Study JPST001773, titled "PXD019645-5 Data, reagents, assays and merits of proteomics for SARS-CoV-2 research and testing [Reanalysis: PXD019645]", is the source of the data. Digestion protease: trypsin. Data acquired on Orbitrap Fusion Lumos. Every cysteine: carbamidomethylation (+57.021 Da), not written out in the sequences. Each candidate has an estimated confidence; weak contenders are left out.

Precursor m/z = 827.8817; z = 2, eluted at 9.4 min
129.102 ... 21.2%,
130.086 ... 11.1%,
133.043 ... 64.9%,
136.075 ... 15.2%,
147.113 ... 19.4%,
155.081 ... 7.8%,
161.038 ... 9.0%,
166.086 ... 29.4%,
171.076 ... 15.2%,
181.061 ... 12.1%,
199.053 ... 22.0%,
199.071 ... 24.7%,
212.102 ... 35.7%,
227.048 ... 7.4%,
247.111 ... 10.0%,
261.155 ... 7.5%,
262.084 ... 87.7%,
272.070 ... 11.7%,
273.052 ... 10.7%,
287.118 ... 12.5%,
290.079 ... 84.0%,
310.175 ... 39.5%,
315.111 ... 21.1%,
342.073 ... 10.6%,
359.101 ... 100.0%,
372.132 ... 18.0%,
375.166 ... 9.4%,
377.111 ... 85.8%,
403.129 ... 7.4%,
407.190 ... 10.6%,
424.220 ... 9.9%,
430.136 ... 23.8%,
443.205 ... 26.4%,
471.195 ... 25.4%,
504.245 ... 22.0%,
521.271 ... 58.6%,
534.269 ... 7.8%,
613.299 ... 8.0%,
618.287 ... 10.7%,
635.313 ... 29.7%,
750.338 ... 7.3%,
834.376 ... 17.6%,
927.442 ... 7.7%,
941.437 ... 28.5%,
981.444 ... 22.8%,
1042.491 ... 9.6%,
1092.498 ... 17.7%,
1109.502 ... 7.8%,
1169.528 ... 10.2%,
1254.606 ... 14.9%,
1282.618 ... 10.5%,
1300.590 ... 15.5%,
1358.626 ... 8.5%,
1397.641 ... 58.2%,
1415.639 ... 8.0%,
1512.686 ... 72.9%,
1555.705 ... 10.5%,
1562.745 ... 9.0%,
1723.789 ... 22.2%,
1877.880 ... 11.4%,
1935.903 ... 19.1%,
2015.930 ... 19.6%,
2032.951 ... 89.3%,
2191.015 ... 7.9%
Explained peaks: immonium C(cam) = 133.043 | y8 = 981.444 | y1-H2O = 129.102 | y1 = 147.113 | y7 = 834.376 | y1-NH3 = 130.086 | b2 = 247.111 | y4 = 534.269 | y9 = 1109.502 | y2 = 261.155
Possible peptides:
- VM[Oxidation]EGLQFGNECLNK, 90%
Calculated mass: 1653.7491 Da; Precursor mass error: -0.1 ppm; Intensity explained: 12%; Bond coverage: 7 of 13; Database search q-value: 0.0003; Observed mass: 1653.749 Da; Residues the ladder does not order: V1-M2, E3-L5, G8-E10, C11-L12